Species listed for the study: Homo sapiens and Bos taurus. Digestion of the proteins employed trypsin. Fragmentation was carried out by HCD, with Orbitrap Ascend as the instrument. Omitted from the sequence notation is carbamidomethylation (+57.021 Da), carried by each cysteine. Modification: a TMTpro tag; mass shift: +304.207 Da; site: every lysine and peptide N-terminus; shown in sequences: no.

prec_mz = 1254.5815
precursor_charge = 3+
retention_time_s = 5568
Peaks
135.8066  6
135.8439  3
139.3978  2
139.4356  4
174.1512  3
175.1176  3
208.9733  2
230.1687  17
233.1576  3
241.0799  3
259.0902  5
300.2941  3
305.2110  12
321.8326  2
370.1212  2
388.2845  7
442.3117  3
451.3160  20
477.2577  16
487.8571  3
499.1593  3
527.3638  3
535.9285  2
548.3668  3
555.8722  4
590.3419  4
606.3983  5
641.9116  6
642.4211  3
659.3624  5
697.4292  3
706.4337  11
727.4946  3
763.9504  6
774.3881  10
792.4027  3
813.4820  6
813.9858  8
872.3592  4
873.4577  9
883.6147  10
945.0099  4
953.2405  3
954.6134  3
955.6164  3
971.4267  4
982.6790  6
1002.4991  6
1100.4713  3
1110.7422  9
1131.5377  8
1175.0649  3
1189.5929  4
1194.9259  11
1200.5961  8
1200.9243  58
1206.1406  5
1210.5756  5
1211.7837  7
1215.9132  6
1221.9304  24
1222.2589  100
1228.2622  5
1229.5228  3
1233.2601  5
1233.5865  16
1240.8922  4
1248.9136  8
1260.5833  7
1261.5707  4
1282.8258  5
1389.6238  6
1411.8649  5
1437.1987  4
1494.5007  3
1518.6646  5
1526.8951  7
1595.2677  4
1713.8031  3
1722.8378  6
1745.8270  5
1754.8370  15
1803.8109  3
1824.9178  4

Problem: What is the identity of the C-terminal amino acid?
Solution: Lysine, symbol K.

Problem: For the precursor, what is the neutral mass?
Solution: By the relation M = (m/z − 1.00728) × 3, M is 3760.723 Da.

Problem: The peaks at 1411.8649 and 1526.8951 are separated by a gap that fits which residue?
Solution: Gap: 115.0302 | Match: aspartate (D) | Residue mass: 115.0269

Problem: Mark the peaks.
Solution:
305.2110,tag ion
442.3117,y2 2+
451.3160,y1
477.2577,b2
527.3638,y4 2+
555.8722,y5 2+
590.3419,b3
606.3983,y6 2+
641.9116,y7 2+
659.3624,b4-H3PO4
697.4292,y8-H2O 2+
706.4337,y8 2+
763.9504,y9 2+
774.3881,b5-H3PO4
813.4820,y10 2+
813.9858,y10 2+ isotope
872.3592,b5
873.4577,b6-H3PO4
883.6147,y2
971.4267,b6
982.6790,y3
1002.4991,b7-H3PO4
1100.4713,b7
1110.7422,y5
1131.5377,b8-H3PO4
1211.7837,y6
1221.9304,prec-H3PO4 3+
1222.2589,prec-H3PO4 3+ isotope
1229.5228,b8
1248.9136,prec-NH3 3+
1260.5833,b9-H3PO4
1282.8258,y7
1389.6238,b10-H3PO4
1411.8649,y8
1437.1987,y20-NH3 2+
1518.6646,b11-H3PO4
1526.8951,y9

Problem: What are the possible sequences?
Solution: GDLS(+79.97)DVEEEEEEEM(+15.99)DVDEATGAVKK - 0.99